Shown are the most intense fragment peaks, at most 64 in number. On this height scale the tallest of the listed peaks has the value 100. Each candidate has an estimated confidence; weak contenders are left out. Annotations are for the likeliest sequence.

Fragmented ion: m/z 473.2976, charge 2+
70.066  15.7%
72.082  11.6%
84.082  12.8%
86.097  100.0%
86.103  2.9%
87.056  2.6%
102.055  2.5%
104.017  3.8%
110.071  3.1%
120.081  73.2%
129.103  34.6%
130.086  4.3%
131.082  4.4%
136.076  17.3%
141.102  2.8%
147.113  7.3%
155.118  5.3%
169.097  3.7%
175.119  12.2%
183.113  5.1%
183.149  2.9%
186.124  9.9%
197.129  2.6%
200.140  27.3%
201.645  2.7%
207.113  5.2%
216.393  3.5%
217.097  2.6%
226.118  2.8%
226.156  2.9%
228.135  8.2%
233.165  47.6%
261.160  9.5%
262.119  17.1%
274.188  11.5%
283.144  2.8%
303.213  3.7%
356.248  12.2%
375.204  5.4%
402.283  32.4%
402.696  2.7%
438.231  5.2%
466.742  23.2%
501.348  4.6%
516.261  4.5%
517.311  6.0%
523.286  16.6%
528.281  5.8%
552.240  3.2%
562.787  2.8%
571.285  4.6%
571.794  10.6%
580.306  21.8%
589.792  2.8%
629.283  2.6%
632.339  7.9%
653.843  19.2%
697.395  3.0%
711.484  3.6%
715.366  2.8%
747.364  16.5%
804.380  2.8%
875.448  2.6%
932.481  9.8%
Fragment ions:
immonium P 70.066
immonium V 72.082
immonium K-NH3 84.082
immonium L/I 86.097
immonium F 120.081
y1 175.119
a2 207.113
b2-H2O 217.097
y2 303.213
y6++ 356.248
y3 402.283
y4 501.348
y6 711.484
Call: FSPLVVKR, confident
Formula: C45H76N12O10; Calculated mass: 944.5807 Da; Bond coverage: 5 of 7; Taxon: Ectocarpus siliculosus
Looks chimeric with: LFNLGKDDDVRK [z=3] - y1 147.113, b2 261.160, b3 375.204, y4 517.311, y5 632.339, y6 747.364, y8 932.481

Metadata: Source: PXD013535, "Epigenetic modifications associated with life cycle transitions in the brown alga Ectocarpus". The sample is from Ectocarpus siliculosus. Conditions of this sample: strain: Ec32; material: histones from isolated nuclei; extract: acid-extracted histones, SDS-PAGE gel band, protease digest. Proteins were proteolysed with trypsin. Spectra from Q Exactive HF-X, fragmentation method HCD.